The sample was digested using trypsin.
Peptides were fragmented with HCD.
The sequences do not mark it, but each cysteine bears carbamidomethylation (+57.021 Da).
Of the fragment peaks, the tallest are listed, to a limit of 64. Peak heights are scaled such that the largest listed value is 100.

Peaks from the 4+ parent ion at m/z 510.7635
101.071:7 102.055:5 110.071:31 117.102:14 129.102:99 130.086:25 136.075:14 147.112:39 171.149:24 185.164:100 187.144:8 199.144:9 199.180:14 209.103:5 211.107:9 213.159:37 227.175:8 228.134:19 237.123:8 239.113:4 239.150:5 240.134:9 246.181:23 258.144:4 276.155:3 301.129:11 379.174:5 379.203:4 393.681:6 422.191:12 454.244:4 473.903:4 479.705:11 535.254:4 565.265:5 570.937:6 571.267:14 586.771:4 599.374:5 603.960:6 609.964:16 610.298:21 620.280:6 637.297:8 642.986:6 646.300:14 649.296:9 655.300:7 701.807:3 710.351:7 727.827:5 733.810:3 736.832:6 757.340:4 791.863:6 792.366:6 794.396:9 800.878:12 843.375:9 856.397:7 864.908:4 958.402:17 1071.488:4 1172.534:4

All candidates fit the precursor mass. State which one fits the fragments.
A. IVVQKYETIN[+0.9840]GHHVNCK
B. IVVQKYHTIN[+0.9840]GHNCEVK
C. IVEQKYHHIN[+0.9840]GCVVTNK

The answer is B. Matched b and y ions stand at 8 for A, 19 for B and 4 for C.

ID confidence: high, 99%
Interpreted peaks: imm(Q) (101.071); imm(E) (102.055); imm(H) (110.071); y1-H2O+ (129.102); y1-NH3+ (130.086); imm(Y) (136.075); y1+ (147.112); int(VV-CO) (171.149); a2+ (185.164); int(VV) (199.144); b2+ (213.159); int(VQ) (228.134); int(HT) (239.113); y2+ (246.181); int(YH) (301.129); y6++ (393.681); y7++ (422.191); y8++ (479.705); y4+ (535.254); y10++ (586.771); y15+++ (609.964); y15+++ isotope (610.298); y16+++ (642.986); y11-H2O++ (646.300); y5+ (649.296); y11++ (655.300); y12-H2O++ (727.827); y12++ (736.832); y13-NH3++ (792.366); y13++ (800.878); y7+ (843.375); y14-NH3++ (856.397); y14++ (864.908); y8+ (958.402); y9+ (1071.488); y10+ (1172.534)